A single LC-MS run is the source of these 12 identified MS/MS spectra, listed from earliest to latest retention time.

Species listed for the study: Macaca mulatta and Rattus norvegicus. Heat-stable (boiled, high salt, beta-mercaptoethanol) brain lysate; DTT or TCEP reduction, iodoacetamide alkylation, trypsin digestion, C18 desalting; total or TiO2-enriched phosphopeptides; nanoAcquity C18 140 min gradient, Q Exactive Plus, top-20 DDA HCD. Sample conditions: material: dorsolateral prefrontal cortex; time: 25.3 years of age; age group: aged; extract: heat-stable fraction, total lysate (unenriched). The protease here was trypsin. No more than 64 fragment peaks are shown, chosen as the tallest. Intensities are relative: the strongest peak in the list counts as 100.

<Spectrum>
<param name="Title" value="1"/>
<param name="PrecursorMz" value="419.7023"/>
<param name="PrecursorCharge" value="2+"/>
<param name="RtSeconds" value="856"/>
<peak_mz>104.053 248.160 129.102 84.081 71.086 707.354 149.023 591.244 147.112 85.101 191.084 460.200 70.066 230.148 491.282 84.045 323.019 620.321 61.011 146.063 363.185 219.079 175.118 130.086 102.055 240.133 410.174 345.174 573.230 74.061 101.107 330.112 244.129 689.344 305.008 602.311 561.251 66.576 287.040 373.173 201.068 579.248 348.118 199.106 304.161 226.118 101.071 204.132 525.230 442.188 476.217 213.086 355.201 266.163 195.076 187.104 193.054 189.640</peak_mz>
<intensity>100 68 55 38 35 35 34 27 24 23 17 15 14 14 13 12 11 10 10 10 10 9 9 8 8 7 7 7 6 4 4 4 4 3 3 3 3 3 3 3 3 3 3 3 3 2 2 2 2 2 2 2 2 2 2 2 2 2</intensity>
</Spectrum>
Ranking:
* MSEKDTK, probability 99%
Ions assigned:
104.053: imm. M
248.160: y2
129.102: y1-H2O
84.081: imm. K-NH3
707.354: y6
591.244: b5
147.112: y1
191.084: a2
460.200: int(SEKD)
230.148: y2-H2O
491.282: y4
84.045: imm. E-H2O
620.321: y5
363.185: y3
219.079: b2
130.086: y1-NH3
102.055: imm. E
345.174: y3-H2O
573.230: b5-H2O
74.061: imm. T
101.107: imm. K
330.112: b3-H2O
244.129: int(KD)
689.344: y6-H2O
602.311: y5-H2O
373.173: int(EKD)
201.068: b2-H2O
348.118: b3
476.217: b4

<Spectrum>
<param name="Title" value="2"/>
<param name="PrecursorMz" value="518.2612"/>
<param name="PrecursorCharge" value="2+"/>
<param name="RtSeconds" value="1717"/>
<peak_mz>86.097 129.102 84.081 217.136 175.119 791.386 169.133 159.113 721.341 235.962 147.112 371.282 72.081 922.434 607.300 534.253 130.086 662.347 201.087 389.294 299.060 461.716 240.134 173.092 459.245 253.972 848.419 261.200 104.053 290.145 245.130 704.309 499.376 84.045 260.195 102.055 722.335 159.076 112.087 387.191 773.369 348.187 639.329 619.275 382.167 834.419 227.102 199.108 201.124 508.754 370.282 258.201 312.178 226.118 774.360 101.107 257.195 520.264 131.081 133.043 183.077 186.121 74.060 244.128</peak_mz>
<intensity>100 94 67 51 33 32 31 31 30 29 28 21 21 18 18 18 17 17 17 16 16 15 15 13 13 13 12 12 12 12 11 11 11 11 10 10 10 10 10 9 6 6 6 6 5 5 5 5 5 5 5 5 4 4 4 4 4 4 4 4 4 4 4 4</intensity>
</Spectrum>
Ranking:
* IMEKADSNK, probability 99%
Ions assigned:
86.097: imm. L/I
129.102: y1-H2O
84.081: imm. K-NH3
217.136: a2
791.386: y7
147.112: y1
922.434: y8
534.253: y5
130.086: y1-NH3
662.347: y6
461.716: y8 2+
104.053: imm. M
245.130: b2
84.045: imm. E-H2O
102.055: imm. E
387.191: y7-H2O 2+
773.369: y7-H2O
348.187: y3
774.360: y7-NH3
101.107: imm. K
244.128: y2-NH3

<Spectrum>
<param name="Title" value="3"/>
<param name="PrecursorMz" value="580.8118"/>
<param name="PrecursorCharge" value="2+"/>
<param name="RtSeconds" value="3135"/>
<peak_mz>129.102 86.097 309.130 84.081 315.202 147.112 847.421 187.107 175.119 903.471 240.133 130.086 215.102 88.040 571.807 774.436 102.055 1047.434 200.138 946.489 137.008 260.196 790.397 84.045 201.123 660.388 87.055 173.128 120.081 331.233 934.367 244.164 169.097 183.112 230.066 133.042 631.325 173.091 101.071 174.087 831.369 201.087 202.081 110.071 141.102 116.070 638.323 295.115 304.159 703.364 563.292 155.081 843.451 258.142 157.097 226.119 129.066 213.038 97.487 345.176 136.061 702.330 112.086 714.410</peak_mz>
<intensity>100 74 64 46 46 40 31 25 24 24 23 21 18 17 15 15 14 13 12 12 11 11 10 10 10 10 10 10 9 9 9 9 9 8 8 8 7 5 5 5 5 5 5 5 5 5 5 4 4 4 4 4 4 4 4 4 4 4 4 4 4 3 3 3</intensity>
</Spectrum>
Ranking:
* EKENSLEAIK, probability 99%
Ions assigned:
129.102: y1-H2O
86.097: imm. L/I
84.081: imm. K-NH3
147.112: y1
903.471: y8
240.133: b2-H2O
130.086: y1-NH3
571.807: p-H2O 2+
774.436: y7
102.055: a1
260.196: y2
84.045: imm. E-H2O
660.388: y6
87.055: imm. N
331.233: y3
258.142: b2

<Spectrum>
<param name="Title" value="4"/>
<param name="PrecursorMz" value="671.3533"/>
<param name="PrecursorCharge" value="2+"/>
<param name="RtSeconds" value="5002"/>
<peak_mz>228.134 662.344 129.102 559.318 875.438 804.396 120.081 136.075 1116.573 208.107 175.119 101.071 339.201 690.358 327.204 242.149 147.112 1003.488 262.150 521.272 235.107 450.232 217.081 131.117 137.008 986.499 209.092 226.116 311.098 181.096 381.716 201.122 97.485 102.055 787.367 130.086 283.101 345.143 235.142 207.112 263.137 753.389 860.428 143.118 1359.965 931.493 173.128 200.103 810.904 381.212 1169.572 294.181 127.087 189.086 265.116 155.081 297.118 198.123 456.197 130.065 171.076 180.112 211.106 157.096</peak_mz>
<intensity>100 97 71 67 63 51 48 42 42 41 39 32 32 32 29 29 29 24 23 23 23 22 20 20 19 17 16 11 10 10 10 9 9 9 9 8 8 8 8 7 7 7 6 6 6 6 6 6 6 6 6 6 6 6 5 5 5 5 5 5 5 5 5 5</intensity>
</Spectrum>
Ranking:
* QPLQANMPSISR, probability 99%
Ions assigned:
662.344: p-H2O 2+
559.318: y5
875.438: y8
804.396: y7
1116.573: y10
208.107: b2-H2O
175.119: y1
101.071: a1
339.201: b3
690.358: y6
242.149: int(LQ)
1003.488: y9
262.150: y2
521.272: b5-NH3
450.232: b4-NH3
209.092: b2-NH3
226.116: b2
201.122: int(SI)
787.367: y7-NH3
173.128: int(SI-CO)
200.103: int(QA)
198.123: a2

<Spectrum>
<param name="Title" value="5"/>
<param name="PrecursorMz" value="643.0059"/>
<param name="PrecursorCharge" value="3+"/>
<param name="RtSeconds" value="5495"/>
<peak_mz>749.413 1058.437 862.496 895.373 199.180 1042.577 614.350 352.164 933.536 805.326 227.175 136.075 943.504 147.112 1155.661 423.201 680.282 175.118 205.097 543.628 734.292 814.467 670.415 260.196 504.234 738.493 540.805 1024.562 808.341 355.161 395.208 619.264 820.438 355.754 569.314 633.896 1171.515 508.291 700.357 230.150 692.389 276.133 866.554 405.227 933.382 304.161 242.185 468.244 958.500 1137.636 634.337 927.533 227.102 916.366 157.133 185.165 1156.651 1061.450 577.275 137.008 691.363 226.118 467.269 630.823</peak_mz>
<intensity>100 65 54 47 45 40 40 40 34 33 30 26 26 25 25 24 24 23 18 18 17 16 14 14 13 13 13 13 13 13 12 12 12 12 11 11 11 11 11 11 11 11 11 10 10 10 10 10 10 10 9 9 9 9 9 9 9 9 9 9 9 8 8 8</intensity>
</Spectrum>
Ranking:
* RKIQVLQQQADDAEER, probability 90%
Ions assigned:
805.326: y7
175.118: y1
734.292: y6
504.234: y4
738.493: b6
619.264: y5
866.554: b7
933.382: y8
304.161: y2
916.366: y8-NH3
1061.450: y9
Probably mixed in: KLVESLPQEIK (2+, m/z 642.38): y1 147.112, b2 242.185, y2 260.196, y5 614.350, y7 814.467, y8 943.504, b9 1024.562, y9 1042.577, y10 1155.661

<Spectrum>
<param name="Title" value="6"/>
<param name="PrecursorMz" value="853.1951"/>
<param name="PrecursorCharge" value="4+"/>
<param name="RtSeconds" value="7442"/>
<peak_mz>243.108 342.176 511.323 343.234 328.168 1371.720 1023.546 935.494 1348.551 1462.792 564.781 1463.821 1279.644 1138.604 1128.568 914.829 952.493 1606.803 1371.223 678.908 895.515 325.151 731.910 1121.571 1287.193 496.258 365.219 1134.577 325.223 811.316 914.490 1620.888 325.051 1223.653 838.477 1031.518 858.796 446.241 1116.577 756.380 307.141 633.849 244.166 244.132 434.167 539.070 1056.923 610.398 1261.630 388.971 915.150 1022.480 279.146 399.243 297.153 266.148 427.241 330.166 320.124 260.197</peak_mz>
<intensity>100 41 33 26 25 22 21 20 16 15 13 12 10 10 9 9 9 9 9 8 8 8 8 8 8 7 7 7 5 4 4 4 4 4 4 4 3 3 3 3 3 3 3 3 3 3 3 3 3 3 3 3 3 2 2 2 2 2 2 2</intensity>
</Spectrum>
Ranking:
* NQVPMVPAPVKDEGPMVSAPVKDQGPMVPAPVK, probability 90%
Ions assigned:
243.108: b2
342.176: b3
511.323: y5
343.234: y3
328.168: int(VPM)
1371.720: y27 2+ M+1
1023.546: y10
1462.792: y14
1138.604: y11
914.829: y27 3+ M+1
1371.223: y27 2+
895.515: y9
325.151: b3-NH3
731.910: y14 2+
1121.571: y11-NH3
1287.193: y25 2+
496.258: int(PMVPA)
365.219: int(VPAP)
325.223: y3-H2O
914.490: y27 3+
1620.888: y16
838.477: y8
1116.577: y22-NH3 2+
633.849: y12 2+
244.132: int(KD)
610.398: y6
266.148: int(PAP)
427.241: int(VPMV)

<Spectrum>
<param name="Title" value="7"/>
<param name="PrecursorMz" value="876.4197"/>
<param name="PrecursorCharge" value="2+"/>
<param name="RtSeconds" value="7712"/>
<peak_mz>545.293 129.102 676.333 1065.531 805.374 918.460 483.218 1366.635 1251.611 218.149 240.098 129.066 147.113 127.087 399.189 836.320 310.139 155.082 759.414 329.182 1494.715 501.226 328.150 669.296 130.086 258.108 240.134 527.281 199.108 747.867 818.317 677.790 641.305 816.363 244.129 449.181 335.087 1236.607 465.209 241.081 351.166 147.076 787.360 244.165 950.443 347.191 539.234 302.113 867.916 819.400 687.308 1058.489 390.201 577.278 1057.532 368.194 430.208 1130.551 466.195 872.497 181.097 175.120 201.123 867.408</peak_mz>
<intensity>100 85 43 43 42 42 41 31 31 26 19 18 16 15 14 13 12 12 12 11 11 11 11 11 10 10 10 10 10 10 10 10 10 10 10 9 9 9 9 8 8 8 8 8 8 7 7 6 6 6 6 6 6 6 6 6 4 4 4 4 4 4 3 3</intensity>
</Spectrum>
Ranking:
* EQKDWFIEMPTEAK, probability 99%
Ions assigned:
545.293: y5
129.102: y1-H2O
676.333: y6
1065.531: y9
805.374: y7
918.460: y8
483.218: b4-H2O
1366.635: y11
1251.611: y10
218.149: y2
240.098: b2-H2O
147.113: y1
399.189: int(PTEA)
310.139: int(PTE-H2O)
329.182: y3-H2O
1494.715: y12
501.226: b4
328.150: int(PTE)
669.296: b5-H2O
130.086: y1-NH3
258.108: b2
527.281: y5-H2O
199.108: int(PT)
747.867: y12 2+
816.363: b6-H2O
244.129: int(KD)
449.181: int(DWF)
241.081: b2-NH3
787.360: y7-H2O
347.191: y3
302.113: int(DW)
867.916: p-H2O 2+ M+1
687.308: b5
1058.489: b8-H2O
390.201: int(FIE)
577.278: int(KDWF)
368.194: b3-H2O
430.208: int(KDW)
181.097: int(PT-H2O)
201.123: y2-NH3
867.408: p-H2O 2+

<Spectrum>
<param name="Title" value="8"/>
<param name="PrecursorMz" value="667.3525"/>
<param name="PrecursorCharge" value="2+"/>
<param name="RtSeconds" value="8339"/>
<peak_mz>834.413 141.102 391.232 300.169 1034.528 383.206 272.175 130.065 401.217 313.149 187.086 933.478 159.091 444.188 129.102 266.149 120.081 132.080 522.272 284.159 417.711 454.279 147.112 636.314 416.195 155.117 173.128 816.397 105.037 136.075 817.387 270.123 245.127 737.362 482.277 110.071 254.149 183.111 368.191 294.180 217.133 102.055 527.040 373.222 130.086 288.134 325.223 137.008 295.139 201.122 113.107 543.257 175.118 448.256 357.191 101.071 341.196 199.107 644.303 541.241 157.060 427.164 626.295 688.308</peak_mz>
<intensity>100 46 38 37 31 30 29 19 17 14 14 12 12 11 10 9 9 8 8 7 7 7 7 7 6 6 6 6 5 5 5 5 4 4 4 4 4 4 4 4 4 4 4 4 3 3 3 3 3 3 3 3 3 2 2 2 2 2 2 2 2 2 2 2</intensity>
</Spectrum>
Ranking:
* LWTVPTNMPFK, probability 99%
Ions assigned:
834.413: y7
391.232: y3
300.169: b2
1034.528: y9
383.206: b3-H2O
272.175: a2
401.217: b3
313.149: int(PTN)
933.478: y8
159.091: imm. W
444.188: int(PTNM)
129.102: y1-H2O
120.081: imm. F
522.272: y4
417.711: y7 2+
147.112: y1
636.314: y5
173.128: int(TV-CO)
816.397: y7-H2O
817.387: y7-NH3
270.123: int(WT-H2O)
245.127: int(PF)
737.362: y6
482.277: b4-H2O
183.111: int(TV-H2O)
294.180: y2
217.133: int(PF-CO)
373.222: a3
130.086: y1-NH3
288.134: int(WT)
295.139: int(PTN-H2O)
201.122: int(TV)
199.107: int(PT)
541.241: int(PTNMP)
688.308: int(PTNMPF)

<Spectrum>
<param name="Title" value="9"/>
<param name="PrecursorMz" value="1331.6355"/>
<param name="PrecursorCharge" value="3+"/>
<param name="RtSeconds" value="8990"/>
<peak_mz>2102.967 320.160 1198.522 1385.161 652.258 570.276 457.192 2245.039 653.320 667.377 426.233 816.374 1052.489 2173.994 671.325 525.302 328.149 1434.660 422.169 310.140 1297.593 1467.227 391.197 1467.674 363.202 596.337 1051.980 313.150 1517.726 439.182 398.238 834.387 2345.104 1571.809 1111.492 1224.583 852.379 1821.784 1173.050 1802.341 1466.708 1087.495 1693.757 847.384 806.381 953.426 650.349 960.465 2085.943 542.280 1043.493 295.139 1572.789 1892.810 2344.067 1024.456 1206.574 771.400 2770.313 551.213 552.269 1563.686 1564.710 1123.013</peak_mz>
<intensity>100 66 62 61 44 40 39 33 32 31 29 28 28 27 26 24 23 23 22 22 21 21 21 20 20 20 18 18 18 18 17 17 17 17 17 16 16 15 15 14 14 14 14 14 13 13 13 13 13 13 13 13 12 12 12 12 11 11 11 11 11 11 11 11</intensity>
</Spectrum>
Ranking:
* VYGAPETELTYPTNIVAAPLAEEEHVSSATSITEC[Carbamidomethyl]DK, probability 99%
Ions assigned:
2102.967: y19
320.160: b3
1198.522: y11
1385.161: y26 2+
652.258: y5
570.276: int(PETEL)
457.192: int(PETE)
2245.039: y21
426.233: int(PTNI)
1052.489: y19 2+ M+1
2173.994: y20
671.325: int(PETELT)
525.302: int(PTNIV)
328.149: int(PET)
1434.660: y13
422.169: y3
310.140: int(PET-H2O)
1297.593: y12
391.197: b4
363.202: a4
596.337: int(PTNIVA)
1051.980: y19 2+
313.150: int(PTN)
398.238: int(NIVA)
1111.492: y10
1224.583: b11
852.379: y7
1821.784: y16
1466.708: y27 2+
1087.495: y20 2+
847.384: b8
953.426: y8
960.465: b9
2085.943: y19-NH3
1043.493: b10-H2O
295.139: int(PTN-H2O)
1892.810: y17
2344.067: y22
1024.456: y9
1206.574: b11-H2O
551.213: y4
1563.686: y14
1123.013: y21 2+

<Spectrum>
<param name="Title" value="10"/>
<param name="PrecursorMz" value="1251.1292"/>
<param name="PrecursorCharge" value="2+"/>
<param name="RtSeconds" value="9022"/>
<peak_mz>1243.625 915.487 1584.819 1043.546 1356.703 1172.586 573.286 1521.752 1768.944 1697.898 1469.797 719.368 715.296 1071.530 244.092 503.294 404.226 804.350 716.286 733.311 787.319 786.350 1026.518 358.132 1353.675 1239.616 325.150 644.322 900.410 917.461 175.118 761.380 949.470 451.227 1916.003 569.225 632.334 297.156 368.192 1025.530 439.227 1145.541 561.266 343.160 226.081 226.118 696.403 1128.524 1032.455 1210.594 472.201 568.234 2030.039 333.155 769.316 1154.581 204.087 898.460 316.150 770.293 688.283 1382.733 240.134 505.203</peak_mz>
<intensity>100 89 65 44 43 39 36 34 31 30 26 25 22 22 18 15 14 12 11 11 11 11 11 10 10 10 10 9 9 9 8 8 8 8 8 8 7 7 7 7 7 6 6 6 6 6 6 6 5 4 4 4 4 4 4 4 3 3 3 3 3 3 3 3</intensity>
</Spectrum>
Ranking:
* EVNENFAIDLIAEQPVSEVQTR, probability 95%
Ions assigned:
1243.625: y11
915.487: y8
1584.819: y14
1043.546: y9
1356.703: y12
1172.586: y10
1768.944: y16
1697.898: y15
1469.797: y13
719.368: y6
715.296: b6-H2O
1071.530: y19-NH3 2+
244.092: int(NE)
503.294: y4
404.226: y3
804.350: b7
716.286: b6-NH3
733.311: b6
787.319: b7-NH3
786.350: b7-H2O
1026.518: y9-NH3
358.132: int(NEN)
325.150: b3-H2O
900.410: b8-NH3
175.118: y1
1916.003: y17
569.225: b5-NH3
632.334: y5
1025.530: y9-H2O
1145.541: b10
343.160: b3
226.081: int(NE-H2O)
226.118: int(QP)
1128.524: b10-NH3
1032.455: b9
472.201: b4
568.234: b5-H2O
2030.039: y18
333.155: int(NFA)
1154.581: y10-H2O
898.460: y8-NH3
316.150: int(VSE)
505.203: int(NENF)

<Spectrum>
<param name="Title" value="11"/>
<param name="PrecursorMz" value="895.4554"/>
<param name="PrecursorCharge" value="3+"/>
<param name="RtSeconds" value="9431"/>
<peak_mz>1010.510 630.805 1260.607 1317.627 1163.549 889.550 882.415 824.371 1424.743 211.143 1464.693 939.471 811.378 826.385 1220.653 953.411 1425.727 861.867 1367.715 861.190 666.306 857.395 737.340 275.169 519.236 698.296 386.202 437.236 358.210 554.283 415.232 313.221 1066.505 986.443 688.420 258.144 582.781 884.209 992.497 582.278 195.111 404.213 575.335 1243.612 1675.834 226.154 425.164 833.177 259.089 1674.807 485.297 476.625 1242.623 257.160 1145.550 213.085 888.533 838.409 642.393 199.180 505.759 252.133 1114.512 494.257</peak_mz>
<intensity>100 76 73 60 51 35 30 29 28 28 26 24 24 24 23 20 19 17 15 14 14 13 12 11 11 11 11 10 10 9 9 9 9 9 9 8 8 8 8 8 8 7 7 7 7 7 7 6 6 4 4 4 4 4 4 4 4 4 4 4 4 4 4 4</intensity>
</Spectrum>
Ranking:
* KPPDDTTALAPLFGPPLESAFDEQK, probability 99%
Ions assigned:
1010.510: b10
630.805: y11 2+
1260.607: y11
1317.627: y12
1163.549: y10
824.371: y7
1424.743: b14
211.143: int(PL)
1464.693: y13
939.471: b9
826.385: b8
1220.653: b12
953.411: y8
1367.715: b13
666.306: y5
737.340: y6
275.169: y2
519.236: y4
386.202: y3-H2O
437.236: int(PPLE)
358.210: int(PLF)
554.283: b11 2+
415.232: int(PLFG)
1066.505: y9
258.144: y2-NH3
582.781: y10 2+ M+1
992.497: b10-H2O
582.278: y10 2+
195.111: int(PP)
404.213: y3
226.154: b2
425.164: int(PPDD)
1674.807: y15
257.160: y2-H2O
1145.550: y10-H2O
213.085: int(PD)
505.759: b10 2+
252.133: int(GPP)

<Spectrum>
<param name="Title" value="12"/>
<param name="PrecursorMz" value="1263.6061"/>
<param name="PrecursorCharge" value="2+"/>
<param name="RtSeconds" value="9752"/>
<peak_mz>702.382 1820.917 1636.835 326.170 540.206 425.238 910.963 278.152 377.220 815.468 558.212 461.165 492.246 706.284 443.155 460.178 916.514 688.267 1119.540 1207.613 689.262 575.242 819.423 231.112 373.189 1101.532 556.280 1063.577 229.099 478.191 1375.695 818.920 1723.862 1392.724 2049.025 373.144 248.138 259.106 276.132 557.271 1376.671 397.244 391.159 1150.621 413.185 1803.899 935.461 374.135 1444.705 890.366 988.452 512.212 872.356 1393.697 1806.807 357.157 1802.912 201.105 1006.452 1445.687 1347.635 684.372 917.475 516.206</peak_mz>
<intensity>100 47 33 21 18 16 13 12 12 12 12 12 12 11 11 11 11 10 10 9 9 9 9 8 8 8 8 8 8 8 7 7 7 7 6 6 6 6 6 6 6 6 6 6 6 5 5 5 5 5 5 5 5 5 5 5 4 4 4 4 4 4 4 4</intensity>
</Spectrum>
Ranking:
* QFDSPMPSPFQGGSFTLPLDVMK, probability 99%
Ions assigned:
702.382: y6
1820.917: y17
1636.835: y15
326.170: int(PLD)
425.238: int(PLDV)
910.963: y17 2+
278.152: y2
377.220: y3
815.468: y7
558.212: b5-NH3
461.165: b4-NH3
492.246: y4
706.284: b6
460.178: b4-H2O
916.514: y8
688.267: b6-H2O
689.262: b6-NH3
575.242: b5
819.423: y15 2+ M+1
556.280: int(PLDVM)
1063.577: y9
229.099: int(PM)
478.191: b4
1375.695: y13-NH3
818.920: y15 2+
1723.862: y16
1392.724: y13
2049.025: y19
248.138: a2
259.106: b2-NH3
276.132: b2
557.271: int(PSPFQ)
391.159: b3
1150.621: y10
413.185: int(SPMP)
1803.899: y17-NH3
374.135: b3-NH3
890.366: b8
872.356: b8-H2O
1806.807: b17-H2O
1802.912: y17-H2O
201.105: int(PM-CO)
684.372: y6-H2O